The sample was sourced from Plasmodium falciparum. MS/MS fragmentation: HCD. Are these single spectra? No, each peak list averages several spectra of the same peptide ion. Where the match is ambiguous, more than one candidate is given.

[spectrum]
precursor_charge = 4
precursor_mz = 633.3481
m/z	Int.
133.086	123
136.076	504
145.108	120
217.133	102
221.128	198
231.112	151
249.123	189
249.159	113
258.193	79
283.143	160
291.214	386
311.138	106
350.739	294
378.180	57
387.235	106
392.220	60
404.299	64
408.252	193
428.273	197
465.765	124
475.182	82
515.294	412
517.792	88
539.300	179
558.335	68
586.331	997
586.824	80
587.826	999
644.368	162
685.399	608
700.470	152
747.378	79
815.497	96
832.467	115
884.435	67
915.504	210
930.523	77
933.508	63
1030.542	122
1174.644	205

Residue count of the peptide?
Length: 17 residues.

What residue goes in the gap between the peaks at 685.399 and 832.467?
Peak-to-peak difference 147.068; matches phenylalanine (F), residue mass 147.068.

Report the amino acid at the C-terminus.
K (lysine).

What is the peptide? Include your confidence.
[iTRAQ4plex]-IEQAVFTFYLPFDDK[iTRAQ4plex]HK[iTRAQ4plex]
Conf.: near certain

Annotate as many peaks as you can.
136.076 = immonium Y; 145.108 = whole tag; 221.128 = int. FT-28; 231.112 = int. FT-18; 249.123 = int. FT; 258.193 = b_1; 283.143 = int. FY-28; 291.214 = y_1; 311.138 = int. FY; 350.739 = y_3^2+; 387.235 = b_2; 392.220 = y_7^3+; 408.252 = y_4^2+; 428.273 = y_2; 465.765 = y_5^2+; 475.182 = int. PFDD; 515.294 = b_3; 539.300 = y_6^2+; 558.335 = a_4; 586.331 = b_4; 587.826 = y_7^2+; 644.368 = y_8^2+; 685.399 = b_5; 700.470 = y_3; 747.378 = int. PFDDK[iTRAQ4plex]; 815.497 = y_4; 832.467 = b_6; 884.435 = int. PFDDK[iTRAQ4plex]H; 915.504 = b_7-18; 930.523 = y_5; 933.508 = b_7; 1174.644 = y_7